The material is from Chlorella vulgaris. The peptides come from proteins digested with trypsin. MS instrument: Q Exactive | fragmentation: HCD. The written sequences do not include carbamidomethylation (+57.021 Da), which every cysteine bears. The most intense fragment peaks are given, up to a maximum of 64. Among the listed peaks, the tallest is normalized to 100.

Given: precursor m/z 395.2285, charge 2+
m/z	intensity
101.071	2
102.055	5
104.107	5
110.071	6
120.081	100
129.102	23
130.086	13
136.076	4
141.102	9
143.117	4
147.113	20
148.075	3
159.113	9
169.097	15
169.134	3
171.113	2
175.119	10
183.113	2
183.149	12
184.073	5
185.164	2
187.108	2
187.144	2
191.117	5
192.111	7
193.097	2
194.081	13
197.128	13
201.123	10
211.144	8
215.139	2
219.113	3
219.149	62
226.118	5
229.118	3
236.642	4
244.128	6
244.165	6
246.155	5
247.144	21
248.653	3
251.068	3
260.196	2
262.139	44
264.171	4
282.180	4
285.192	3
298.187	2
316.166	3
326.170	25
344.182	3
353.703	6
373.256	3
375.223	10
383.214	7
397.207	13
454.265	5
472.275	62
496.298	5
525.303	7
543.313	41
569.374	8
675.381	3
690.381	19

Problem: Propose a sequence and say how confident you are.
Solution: VFAPLDK
Chance of being right: 0.99

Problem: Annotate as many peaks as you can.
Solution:
147.11 → y1
262.14 → y2
375.22 → y3
472.28 → y4
236.64 → y4++
543.31 → y5
690.38 → y6
247.14 → b2
129.10 → y1-H2O
130.09 → y1-NH3
244.13 → y2-H2O
454.27 → y4-H2O
525.30 → y5-H2O
219.15 → a2
141.10 → int. AP-CO
169.10 → int. AP
183.15 → int. PL-CO
191.12 → int. FA-CO
201.12 → int. LD-CO
211.14 → int. PL
219.11 → int. FA
229.12 → int. LD
282.18 → int. APL
316.17 → int. FAP
326.17 → int. PLD
397.21 → int. APLD
120.08 → immonium F